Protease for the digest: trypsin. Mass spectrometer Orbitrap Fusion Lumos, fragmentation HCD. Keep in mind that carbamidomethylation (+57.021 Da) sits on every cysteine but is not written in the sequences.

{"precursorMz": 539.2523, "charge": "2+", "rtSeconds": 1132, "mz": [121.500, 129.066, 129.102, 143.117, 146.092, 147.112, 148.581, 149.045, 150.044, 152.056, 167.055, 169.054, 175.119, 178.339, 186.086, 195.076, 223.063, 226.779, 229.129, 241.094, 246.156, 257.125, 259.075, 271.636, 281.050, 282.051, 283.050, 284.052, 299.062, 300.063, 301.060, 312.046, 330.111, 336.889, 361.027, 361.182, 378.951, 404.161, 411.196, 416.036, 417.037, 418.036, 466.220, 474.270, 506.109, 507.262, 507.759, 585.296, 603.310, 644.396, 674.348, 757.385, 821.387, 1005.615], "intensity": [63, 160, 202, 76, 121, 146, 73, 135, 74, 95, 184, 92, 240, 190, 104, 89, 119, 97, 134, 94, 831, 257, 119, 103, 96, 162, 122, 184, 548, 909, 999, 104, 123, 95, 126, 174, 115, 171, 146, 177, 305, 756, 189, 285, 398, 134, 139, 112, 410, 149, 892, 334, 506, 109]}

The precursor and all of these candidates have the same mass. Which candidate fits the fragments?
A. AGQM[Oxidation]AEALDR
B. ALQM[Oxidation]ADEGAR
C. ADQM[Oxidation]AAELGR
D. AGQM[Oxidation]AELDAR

D, peptide AGQM[Oxidation]AELDAR.

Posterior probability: 99%
Fragment ions: b2+ at 129.07, y1+ at 175.12, a3+ at 229.13, y2+ at 246.16, b3+ at 257.13, y3+ at 361.18, b4+ at 404.16, y7++ at 411.20, y8-H2O++ at 466.22, y4+ at 474.27, y5-H2O+ at 585.30, y5+ at 603.31, y6+ at 674.35, y7-CH4SO+ at 757.39, y7+ at 821.39